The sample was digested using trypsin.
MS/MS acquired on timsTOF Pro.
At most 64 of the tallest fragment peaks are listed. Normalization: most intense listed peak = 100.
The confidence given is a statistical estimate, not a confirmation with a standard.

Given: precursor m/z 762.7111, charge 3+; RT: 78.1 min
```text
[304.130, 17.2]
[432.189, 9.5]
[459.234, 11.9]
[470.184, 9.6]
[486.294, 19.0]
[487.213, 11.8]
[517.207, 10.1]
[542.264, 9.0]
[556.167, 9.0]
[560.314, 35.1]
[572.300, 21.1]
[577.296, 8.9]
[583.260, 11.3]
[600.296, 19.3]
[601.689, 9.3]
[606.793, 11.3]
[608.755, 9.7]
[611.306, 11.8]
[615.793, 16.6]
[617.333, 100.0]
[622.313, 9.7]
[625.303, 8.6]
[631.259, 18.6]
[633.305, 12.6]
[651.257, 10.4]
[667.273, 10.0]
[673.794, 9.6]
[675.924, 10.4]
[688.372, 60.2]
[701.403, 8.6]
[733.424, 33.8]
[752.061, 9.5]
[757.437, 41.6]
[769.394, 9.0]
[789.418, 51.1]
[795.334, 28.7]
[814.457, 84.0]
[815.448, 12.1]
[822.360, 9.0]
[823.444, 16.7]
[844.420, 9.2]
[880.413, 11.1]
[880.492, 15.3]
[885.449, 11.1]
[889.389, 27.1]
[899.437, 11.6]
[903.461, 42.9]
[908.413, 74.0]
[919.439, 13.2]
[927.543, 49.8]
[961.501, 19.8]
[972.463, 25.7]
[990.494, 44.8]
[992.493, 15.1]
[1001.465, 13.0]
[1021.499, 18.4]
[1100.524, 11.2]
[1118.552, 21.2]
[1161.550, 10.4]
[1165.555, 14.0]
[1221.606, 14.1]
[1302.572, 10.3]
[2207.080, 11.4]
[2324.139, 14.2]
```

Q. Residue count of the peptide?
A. Length: 22 residues.

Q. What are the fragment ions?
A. 304.13 b3, 560.31 y5, 617.33 y6, 667.27 b6, 688.37 y7, 789.42 y8, 795.33 b8, 844.42 b9-CH4SO, 885.45 y9-H2O, 903.46 y9, 908.41 b9, 990.49 y10, 1021.50 b10, 1118.55 y11

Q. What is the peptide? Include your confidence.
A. M[Oxidation]GVFTDAGLIFQSNTAGGTNIR
Conf.: firm, 99%